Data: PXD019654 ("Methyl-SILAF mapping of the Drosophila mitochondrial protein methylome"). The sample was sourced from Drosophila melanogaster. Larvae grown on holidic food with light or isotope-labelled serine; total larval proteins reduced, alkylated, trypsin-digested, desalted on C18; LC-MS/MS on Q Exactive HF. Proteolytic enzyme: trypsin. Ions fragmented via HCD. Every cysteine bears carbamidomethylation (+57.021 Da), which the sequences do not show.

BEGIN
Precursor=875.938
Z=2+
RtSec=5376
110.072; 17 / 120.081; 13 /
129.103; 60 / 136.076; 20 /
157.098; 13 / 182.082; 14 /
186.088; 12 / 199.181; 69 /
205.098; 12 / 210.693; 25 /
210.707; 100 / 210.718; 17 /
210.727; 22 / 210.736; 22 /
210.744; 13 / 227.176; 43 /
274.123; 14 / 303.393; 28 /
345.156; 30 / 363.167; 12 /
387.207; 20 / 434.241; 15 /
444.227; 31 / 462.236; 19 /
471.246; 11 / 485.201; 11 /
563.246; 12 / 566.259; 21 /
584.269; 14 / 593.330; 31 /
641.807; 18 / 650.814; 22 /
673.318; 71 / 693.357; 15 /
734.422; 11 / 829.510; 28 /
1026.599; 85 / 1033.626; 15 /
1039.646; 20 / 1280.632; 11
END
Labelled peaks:
| m/z | ion |
|---|---|
| 182.082 | y1 |
| 1280.632 | y11 |
| 227.176 | b2 |
| 471.246 | b4 |
| 650.814 | b11(2+) |
| 641.807 | b11-18(2+) |
| 199.181 | a2 |
| 110.072 | imm H |
| 136.076 | imm Y |
Best match: LLEDYKNEHGTIVGY
How sure: leaning
Other candidates: none
Neutral mass: 1749.861 Da